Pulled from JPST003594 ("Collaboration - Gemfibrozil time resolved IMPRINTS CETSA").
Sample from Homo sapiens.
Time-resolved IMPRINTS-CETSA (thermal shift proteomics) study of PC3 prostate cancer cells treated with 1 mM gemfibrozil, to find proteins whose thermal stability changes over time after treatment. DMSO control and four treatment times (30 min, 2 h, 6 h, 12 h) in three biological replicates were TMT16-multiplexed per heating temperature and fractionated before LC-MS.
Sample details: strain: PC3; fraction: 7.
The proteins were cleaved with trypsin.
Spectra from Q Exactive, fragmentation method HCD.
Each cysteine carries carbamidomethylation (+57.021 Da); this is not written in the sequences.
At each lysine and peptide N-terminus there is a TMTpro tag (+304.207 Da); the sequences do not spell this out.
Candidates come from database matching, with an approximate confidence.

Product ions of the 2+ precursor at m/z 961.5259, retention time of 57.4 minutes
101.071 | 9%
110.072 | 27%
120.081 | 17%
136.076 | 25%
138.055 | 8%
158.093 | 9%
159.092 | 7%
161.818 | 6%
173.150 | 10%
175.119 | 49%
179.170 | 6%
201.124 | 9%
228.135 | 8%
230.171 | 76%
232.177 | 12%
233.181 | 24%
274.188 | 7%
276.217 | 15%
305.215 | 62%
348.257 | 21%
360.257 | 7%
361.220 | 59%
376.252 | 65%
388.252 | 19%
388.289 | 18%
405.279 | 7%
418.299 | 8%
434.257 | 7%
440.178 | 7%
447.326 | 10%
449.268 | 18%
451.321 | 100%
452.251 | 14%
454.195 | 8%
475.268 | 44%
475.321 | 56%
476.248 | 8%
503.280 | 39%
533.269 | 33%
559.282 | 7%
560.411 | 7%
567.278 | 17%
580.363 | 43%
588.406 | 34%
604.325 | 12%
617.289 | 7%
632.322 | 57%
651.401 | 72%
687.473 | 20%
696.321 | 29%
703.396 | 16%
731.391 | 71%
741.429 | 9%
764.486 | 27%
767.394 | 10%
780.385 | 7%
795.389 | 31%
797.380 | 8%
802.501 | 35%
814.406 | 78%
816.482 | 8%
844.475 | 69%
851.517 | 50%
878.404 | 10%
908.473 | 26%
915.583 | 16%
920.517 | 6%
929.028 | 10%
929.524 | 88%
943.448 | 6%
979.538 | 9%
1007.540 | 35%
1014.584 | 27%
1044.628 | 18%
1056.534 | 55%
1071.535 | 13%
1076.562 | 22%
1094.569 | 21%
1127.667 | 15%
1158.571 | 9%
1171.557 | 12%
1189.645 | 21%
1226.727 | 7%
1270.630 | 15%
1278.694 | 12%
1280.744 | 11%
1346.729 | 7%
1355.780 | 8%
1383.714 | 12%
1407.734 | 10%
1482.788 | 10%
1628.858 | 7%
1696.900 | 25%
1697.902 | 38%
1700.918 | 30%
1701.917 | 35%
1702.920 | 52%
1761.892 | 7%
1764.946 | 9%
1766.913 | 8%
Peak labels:
ion	m/z
Y immonium	136.076
intact tag	305.215
y1	451.321
b1	452.251
b2-CH4SO	503.280
b2	567.278
y2	580.363
b3-CH4SO	632.322
y3	651.401
b3	696.321
b4-CH4SO	731.391
y4	764.486
a4	767.394
b4	795.389
b5-CH4SO	844.475
y5	851.517
b5	908.473
prec-CH4SO++	929.524
b6-CH4SO	1007.540
y6	1014.584
b6	1071.535
b7-CH4SO	1094.569
y7	1127.667
b7	1158.571
y8	1226.727
b9-CH4SO	1278.694
y9	1355.780
b10-CH4SO	1407.734
Top candidate: M[+15.9949]DEVLYSIAEK
Confidence in the match: confident
Next best: n/a
Mods: oxidation on M1
Molecular formula: C73[13C]14H142N14[15N]4O27S
Theoretical neutral mass: 1921.0364 Da
Error: +0.5 ppm
Share of listed intensity explained: 41%
Backbone bonds with an ion: 10 of 10
Protein: Thioredoxin-like protein 4A (TXNL4A, P83876)
Protein positions: 41-51
Stretches of unproven order: none